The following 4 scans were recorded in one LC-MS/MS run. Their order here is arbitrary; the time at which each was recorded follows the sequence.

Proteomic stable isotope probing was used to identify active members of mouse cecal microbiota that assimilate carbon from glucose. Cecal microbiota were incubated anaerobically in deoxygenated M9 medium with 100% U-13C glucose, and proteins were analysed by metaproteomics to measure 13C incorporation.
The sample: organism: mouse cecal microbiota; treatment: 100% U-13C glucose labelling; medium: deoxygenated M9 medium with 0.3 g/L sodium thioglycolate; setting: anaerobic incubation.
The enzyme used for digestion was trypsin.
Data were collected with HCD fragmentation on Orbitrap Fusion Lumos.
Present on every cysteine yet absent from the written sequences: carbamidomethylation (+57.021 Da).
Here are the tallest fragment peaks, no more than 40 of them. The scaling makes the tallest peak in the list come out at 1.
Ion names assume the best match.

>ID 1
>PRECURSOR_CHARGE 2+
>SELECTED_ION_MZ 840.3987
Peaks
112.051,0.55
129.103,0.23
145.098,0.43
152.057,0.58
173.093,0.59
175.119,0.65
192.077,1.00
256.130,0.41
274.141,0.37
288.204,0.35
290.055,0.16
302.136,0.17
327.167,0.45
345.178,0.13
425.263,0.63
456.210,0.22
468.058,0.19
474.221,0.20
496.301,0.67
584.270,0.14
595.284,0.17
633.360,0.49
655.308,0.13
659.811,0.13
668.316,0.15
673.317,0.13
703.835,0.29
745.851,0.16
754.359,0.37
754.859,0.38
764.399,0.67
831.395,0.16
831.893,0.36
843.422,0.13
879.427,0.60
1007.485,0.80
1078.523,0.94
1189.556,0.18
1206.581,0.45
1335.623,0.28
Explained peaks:
* 175.119 = y1
* 288.204 = y2
* 425.263 = y3
* 496.301 = y4
* 633.360 = y5
* 764.399 = y6
* 879.427 = y7
* 1007.485 = y8
* 1078.523 = y9
* 1206.581 = y10
* 1335.623 = y11
* 668.316 = y11++
* 703.835 = y12++
* 754.359 = y13++
* 173.093 = b2
* 274.141 = b3
* 345.178 = b4
* 474.221 = b5
* 673.317 = b7
* 1189.556 = y10-NH3
* 595.284 = y10-NH3++
* 745.851 = y13-NH3++
* 256.130 = b3-H2O
* 327.167 = b4-H2O
* 456.210 = b5-H2O
* 584.270 = b6-H2O
* 655.308 = b7-H2O
* 145.098 = a2
* 831.395 = p-H2O++
* 831.893 = p-NH3++
* 302.136 = TAE internal
* 754.859 = y13++ 13C
What it could be:
1. TATAEQAQDMHAHIR (99%)
RT: 10.9 min

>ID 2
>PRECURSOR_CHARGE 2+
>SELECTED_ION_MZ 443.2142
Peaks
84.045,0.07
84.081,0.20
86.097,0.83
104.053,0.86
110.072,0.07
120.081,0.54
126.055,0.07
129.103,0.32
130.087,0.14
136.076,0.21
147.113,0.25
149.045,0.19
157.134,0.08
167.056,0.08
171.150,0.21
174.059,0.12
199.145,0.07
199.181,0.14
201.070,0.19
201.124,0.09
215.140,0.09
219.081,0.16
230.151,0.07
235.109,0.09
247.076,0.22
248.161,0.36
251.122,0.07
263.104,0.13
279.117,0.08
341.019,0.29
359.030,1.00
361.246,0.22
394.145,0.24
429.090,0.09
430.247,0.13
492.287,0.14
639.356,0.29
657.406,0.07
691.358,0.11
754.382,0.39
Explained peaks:
* 147.113 = y1
* 361.246 = y3
* 492.287 = y4
* 639.356 = y5
* 754.382 = y6
* 247.076 = b2
* 394.145 = b3
* 129.103 = y1-H2O
* 130.087 = y1-NH3
* 219.081 = a2
* 215.140 = TI internal
* 235.109 = DF-CO internal
* 251.122 = FM-CO internal
* 263.104 = DF internal
* 279.117 = FM internal
* 84.081 = imm(K-NH3)
* 86.097 = imm(L/I)
* 104.053 = imm(M)
* 120.081 = imm(F)
What it could be:
1. MDFMTIK (90%)
2. MDFMITK (10%)
RT: 38.4 min

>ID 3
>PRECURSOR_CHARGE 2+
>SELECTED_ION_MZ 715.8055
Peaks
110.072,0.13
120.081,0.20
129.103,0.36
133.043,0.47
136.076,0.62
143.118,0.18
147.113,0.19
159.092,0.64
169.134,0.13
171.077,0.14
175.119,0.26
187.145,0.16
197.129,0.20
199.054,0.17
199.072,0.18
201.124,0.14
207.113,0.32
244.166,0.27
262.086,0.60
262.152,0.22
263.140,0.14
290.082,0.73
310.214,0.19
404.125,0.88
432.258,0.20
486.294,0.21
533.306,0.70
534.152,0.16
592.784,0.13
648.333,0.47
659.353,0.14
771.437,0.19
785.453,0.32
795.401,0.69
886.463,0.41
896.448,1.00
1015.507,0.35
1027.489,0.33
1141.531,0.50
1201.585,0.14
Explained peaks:
* 175.119 = y1
* 262.152 = y2
* 432.258 = y4
* 533.306 = y5
* 648.333 = y6
* 795.401 = y7
* 896.448 = y8
* 1027.489 = y9
* 1141.531 = y10
* 290.082 = b2
* 404.125 = b3
* 133.043 = a1
* 262.086 = a2
* 201.124 = IS internal
* 120.081 = imm(F)
What it could be:
1. CENMTFDTGISR (99%)
RT: 31.7 min

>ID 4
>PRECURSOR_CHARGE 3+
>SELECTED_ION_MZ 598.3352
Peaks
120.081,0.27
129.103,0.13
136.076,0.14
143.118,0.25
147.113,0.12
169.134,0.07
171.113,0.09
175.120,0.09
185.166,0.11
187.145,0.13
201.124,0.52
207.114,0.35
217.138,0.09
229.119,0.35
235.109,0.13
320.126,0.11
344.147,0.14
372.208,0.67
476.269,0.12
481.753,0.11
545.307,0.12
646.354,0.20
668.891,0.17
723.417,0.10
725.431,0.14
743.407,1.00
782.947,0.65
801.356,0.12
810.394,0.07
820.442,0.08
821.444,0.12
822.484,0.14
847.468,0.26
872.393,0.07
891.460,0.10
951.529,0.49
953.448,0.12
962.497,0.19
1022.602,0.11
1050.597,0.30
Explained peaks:
* 147.113 = y1
* 545.307 = y5
* 646.354 = y6
* 743.407 = y7
* 372.208 = y7++
* 668.891 = y13++
* 725.431 = y14++
* 782.947 = y15++
* 847.468 = y16++
* 229.119 = b2
* 344.147 = b3
* 951.529 = b9
* 476.269 = b9++
* 1050.597 = b10
* 129.103 = y1-H2O
* 201.124 = a2
* 1022.602 = a10
* 143.118 = LG-CO internal
* 171.113 = LG internal
What it could be:
1. VEDLGRPIAVPTGNQVK (99%)
RT: 30.7 min